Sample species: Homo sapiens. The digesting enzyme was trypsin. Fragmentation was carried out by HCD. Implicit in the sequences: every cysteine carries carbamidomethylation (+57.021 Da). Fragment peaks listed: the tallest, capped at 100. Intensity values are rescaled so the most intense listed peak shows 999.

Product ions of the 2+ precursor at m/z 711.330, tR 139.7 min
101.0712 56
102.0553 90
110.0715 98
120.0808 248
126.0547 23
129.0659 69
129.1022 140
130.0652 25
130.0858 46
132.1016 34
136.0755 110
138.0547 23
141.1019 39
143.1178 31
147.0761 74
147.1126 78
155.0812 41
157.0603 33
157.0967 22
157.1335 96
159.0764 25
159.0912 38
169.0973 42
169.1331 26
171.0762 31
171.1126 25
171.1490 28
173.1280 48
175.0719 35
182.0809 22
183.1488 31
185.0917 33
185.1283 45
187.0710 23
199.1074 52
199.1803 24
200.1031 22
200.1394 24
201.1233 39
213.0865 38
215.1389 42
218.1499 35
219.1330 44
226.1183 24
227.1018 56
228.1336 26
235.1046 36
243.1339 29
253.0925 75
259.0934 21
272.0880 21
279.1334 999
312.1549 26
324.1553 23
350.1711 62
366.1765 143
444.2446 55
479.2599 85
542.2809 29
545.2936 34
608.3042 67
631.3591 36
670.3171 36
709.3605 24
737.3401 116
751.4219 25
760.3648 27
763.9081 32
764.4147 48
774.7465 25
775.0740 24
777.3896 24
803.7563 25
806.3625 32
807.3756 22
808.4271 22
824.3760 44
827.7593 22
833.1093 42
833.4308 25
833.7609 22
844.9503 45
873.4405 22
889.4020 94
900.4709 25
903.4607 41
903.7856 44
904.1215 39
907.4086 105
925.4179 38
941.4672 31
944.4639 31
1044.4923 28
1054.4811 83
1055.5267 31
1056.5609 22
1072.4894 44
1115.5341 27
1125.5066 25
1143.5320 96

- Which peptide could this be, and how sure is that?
  - DHLLEESTFAPY, probability 0.99

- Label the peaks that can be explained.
  182.0809 = y1 +Y; 279.1334 = y2 +P; 350.1711 = y3 +A; 253.0925 = b2 +DH; 366.1765 = b3 +L; 479.2599 = b4 +L; 608.3042 = b5 +E; 737.3401 = b6 +E; 824.3760 = b7 +S; 925.4179 = b8 +T; 1072.4894 = b9 +F; 1143.5320 = b10 +A; 806.3625 = b7-H2O; 907.4086 = b8-H2O; 1054.4811 = b9-H2O; 1044.4923 = a9; 1115.5341 = a10; 141.1019 = int AP-CO; 169.0973 = int AP; 215.1389 = int LE-CO; 243.1339 = int LE; 259.0934 = int EE; 102.0553 = Imm-E; 110.0715 = Imm-H; 120.0808 = Imm-F; 136.0755 = Imm-Y

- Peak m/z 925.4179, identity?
  Ion b8 is the peak at m/z 925.4179: the first 8 residues (DHLLEEST), charge 1+.

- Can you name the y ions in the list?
  y1, y2 and y3.

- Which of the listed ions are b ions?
  b2, b3, b4, b5, b6, b7, b8, b9 and b10.

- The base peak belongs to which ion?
  The annotation at m/z 279.1334 is y2, which stands for the last 2 residues (PY), charge 1+.